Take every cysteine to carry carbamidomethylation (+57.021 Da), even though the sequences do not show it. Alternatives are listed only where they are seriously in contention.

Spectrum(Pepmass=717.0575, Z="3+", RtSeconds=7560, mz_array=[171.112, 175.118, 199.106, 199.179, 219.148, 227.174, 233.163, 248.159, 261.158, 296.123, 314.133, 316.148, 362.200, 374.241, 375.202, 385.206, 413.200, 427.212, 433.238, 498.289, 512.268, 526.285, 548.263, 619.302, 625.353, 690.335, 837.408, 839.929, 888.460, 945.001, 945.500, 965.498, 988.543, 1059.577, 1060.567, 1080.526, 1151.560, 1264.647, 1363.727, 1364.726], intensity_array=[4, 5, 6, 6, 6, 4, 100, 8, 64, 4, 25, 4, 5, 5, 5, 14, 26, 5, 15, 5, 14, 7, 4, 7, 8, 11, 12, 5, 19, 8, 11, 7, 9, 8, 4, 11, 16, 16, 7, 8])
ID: FILPTDVVLADKFAADANTK - secure, 99%
Matched intensity: 87%; Cleavages seen: 15 of 19; Residues whose order the peaks leave open: F1-I2, T5-V7, T19-K20
Assigned peaks: a2 at 233.163, b2 at 261.158, int PTDV at 413.200, int PTD at 314.133, y17++ at 888.460, y12 at 1264.647, y11 at 1151.560, y4 at 433.238, int PTDVV at 512.268, y8 at 837.408, y10 at 1080.526, y18++ isotope at 945.500, y7 at 690.335, y18++ at 945.001, int PTDVVL at 625.353, y2 at 248.159, y13 isotope at 1364.726, y13 at 1363.727, y9 at 965.498, y6 at 619.302, int PT at 199.106, int IL-CO at 199.179, b3 at 374.241, y16++ at 839.929, y3 at 362.200, int TDV at 316.148, int PTD-H2O at 296.123, int PT-CO at 171.112, y5 at 548.263, int IL at 227.174

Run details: Enzyme used for proteolysis: trypsin. The instrument was Q Exactive.